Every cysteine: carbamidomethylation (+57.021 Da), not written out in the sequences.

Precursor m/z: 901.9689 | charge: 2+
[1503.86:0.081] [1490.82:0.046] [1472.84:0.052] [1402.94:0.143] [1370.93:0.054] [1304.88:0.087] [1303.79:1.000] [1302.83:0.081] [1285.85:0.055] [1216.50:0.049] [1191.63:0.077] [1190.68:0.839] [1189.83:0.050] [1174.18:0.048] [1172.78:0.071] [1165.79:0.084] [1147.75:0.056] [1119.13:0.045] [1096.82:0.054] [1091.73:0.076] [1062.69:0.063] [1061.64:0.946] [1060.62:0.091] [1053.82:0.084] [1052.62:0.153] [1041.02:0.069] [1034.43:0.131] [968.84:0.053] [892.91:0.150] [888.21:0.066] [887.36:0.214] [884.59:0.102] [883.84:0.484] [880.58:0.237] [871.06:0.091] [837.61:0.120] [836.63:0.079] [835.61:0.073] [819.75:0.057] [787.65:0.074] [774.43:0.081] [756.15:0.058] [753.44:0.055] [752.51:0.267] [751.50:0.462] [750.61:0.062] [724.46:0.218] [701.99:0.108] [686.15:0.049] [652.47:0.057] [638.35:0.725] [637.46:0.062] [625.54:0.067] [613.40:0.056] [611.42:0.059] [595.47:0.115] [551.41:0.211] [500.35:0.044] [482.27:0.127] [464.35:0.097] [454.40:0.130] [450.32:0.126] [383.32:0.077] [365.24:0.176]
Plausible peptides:
1) EGLTVLEYFISTHGAR(+10) 99%
Modified residues: a heavy SILAC label on R16; Calculated monoisotopic mass: 1801.9238 Da; Mass error: -0.3 ppm; Backbone bonds with an ion: 12 of 15
Ions assigned:
383.32,b4-H2O
450.32,y4
482.27,b5-H2O
500.35,b5
551.41,y5
595.47,b6-H2O
613.40,b6
638.35,y6
652.47,y11²⁺
701.99,y12²⁺
724.46,b7-H2O
751.50,y7
774.43,b14²⁺
837.61,y15²⁺
880.58,y8-H2O
892.91,parent-H2O²⁺
1052.62,b9
1053.82,b9 isotope
1061.64,y9
1062.69,y9 isotope
1147.75,b10-H2O
1165.79,b10
1172.78,y10-H2O
1190.68,y10
1191.63,y10 isotope
1285.85,y11-H2O
1303.79,y11
1304.88,y11 isotope
1402.94,y12
1472.84,b13-H2O
1490.82,b13
1503.86,y13

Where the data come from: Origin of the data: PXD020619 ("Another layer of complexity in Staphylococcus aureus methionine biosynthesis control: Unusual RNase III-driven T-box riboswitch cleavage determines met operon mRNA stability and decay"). Sample: Staphylococcus aureus subsp. aureus str. Newman. Experimental condition: strain: Newman; material: cells; medium: chemically defined medium without methionine; treatment: methionine addition after methionine deprivation; dose: 10 mM methionine. The protein sample was treated with trypsin for digestion. Fragment masses are of low resolution, good to about 0.5 m/z.